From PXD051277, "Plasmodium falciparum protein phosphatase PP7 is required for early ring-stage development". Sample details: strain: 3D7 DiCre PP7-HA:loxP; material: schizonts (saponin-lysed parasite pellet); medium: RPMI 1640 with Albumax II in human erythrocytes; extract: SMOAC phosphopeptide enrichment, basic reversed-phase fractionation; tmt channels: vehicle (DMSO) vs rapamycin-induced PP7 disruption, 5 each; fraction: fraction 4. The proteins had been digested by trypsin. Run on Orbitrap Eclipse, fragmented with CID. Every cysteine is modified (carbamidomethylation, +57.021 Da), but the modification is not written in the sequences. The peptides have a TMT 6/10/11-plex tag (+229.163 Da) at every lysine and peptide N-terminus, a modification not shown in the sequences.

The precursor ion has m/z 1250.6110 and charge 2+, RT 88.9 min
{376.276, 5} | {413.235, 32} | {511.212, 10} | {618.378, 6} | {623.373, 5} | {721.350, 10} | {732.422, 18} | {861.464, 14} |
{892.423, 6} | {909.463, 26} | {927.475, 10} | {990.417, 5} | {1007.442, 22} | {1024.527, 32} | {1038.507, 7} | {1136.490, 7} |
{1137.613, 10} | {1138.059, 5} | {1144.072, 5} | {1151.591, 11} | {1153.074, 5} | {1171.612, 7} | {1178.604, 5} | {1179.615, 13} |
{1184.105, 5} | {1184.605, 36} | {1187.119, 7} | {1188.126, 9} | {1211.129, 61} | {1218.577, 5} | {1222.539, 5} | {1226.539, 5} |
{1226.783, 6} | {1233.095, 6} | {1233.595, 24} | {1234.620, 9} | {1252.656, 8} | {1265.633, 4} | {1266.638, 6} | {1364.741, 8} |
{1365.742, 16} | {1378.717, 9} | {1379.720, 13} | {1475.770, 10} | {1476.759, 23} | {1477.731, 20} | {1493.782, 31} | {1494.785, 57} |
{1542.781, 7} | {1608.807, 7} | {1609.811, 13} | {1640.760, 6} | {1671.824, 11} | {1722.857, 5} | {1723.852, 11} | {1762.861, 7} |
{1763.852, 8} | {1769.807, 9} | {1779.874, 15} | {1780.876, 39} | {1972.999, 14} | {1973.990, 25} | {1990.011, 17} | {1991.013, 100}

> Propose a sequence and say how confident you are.
NS[Phospho]PIGNDEINIYENNQK
P(correct): 99%

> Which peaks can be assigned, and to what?
376.276  y1
413.235  b2-H3PO4
511.212  b2
618.378  y3
623.373  b4-H3PO4
721.350  b4
732.422  y4
861.464  y5
909.463  b7-H3PO4
990.417  b7-NH3
1007.442  b7
1024.527  y6
1038.507  b8-H3PO4
1136.490  b8
1137.613  y7
1151.591  b9-H3PO4
1234.620  y8-NH3
1265.633  b10-H3PO4
1266.638  b10-H3PO4 isotope
1364.741  y9
1378.717  b11-H3PO4
1379.720  b11-H3PO4 isotope
1475.770  y10-H2O
1476.759  y10-NH3
1493.782  y10
1608.807  y11
1722.857  y12
1762.861  y13-NH3
1763.852  y13-NH3 isotope
1779.874  y13
1972.999  y15-NH3
1973.990  y15-NH3 isotope
1990.011  y15

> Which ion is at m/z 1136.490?
The ion observed at m/z 1136.490 is b8. It represents the first 8 residues (NSPIGNDE), charge 1+.

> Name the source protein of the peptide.
DNA 3'-5' helicase (PF3D7_0514100, Q8I3W6), residues 857 to 873.

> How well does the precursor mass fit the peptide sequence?
From the calculated m/z, 1250.6097, an error of +1.0 ppm follows.

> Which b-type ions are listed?
b2, b4, b7 and b8.